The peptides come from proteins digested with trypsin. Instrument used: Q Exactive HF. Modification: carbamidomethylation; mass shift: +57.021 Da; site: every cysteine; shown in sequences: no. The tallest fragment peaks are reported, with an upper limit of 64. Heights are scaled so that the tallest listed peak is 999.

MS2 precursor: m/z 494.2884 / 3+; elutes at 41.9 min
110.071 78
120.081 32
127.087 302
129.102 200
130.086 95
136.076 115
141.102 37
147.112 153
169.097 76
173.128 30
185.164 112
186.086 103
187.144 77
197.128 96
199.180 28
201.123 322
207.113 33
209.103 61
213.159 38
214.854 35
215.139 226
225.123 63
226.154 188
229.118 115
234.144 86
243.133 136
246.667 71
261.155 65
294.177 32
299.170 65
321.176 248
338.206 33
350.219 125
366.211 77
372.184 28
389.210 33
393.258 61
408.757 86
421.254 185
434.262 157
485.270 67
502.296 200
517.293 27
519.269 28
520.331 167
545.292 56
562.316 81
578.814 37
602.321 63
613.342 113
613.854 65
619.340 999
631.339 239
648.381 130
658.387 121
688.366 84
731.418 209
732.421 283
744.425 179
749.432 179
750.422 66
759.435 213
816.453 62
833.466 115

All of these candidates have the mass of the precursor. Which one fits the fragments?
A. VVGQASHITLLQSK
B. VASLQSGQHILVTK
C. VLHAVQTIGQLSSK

Choice C, VLHAVQTIGQLSSK.

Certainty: 99%
Matched peaks:
619.340 → y6+
201.123 → internal-LS
732.421 → y7+
321.176 → y3+
215.139 → internal-TI
731.418 → b7-H2O+
129.102 → y1-H2O+
421.254 → b4+
749.432 → b7+
520.331 → b5+
434.262 → y4+
147.112 → y1+
648.381 → b6+
350.219 → b3+
833.466 → y8+
185.164 → a2+
186.086 → internal-GQ
197.128 → internal-TI-H2O
130.086 → y1-NH3+
234.144 → y2+
562.316 → y5+
110.071 → H immonium
366.211 → b7-H2O++
187.144 → internal-TI-CO
299.170 → internal-AVQ
602.321 → y6-NH3+
816.453 → y8-NH3+
209.103 → internal-HA
393.258 → a4+
545.292 → y5-NH3+
213.159 → b2+
173.128 → internal-LS-CO